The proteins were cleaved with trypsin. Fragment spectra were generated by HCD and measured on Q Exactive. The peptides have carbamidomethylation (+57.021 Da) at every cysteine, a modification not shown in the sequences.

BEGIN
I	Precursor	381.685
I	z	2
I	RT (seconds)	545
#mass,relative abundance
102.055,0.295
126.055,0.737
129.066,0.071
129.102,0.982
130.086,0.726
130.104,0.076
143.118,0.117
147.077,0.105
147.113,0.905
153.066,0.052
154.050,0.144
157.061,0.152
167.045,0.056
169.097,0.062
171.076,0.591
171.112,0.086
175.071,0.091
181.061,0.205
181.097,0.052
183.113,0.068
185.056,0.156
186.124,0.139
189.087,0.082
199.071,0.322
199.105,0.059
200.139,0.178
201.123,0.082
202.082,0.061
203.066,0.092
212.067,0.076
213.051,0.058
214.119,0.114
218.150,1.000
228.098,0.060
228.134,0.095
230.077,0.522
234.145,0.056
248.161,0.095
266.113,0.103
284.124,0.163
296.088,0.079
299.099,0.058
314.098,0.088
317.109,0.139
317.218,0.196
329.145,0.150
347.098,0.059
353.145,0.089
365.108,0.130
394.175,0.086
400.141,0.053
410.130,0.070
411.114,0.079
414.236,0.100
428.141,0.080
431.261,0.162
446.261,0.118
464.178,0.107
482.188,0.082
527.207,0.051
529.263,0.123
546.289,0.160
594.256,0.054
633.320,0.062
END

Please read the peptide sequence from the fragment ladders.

The precursor at m/z 381.685, charge 2+, has a neutral mass of 761.355 Da.

y series, read from the C-terminus, beginning at water plus a proton (19.018):
y1 147.113: +128.095 = K
y2 218.150: +71.037 = A
y3 317.218: +99.068 = V
y4 431.261: +114.043 = N
y5 546.289: +115.028 = D
y6 633.320: +87.031 = S
Subtract the last y ion from the whole peptide (MH+): 129.04 = E

Matched to ESDNVAK, 761.356 Da calc.

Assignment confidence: 0.99
Peak labels: a1 = 102.055, y1-18 = 129.102, y1-17 = 130.086, y1-18 isotope = 130.104, y1 = 147.113, a2 = 189.087, b2-18 = 199.071, y2-18 = 200.139, y2-17 = 201.123, y2 = 218.150, internal SDN-18 = 299.099, b3-18 = 314.098, internal SDN = 317.109, y3 = 317.218, internal DNV = 329.145, y4-17 = 414.236, b4-18 = 428.141, y4 = 431.261, b5-18 = 527.207, y5-17 = 529.263, y5 = 546.289, y6 = 633.320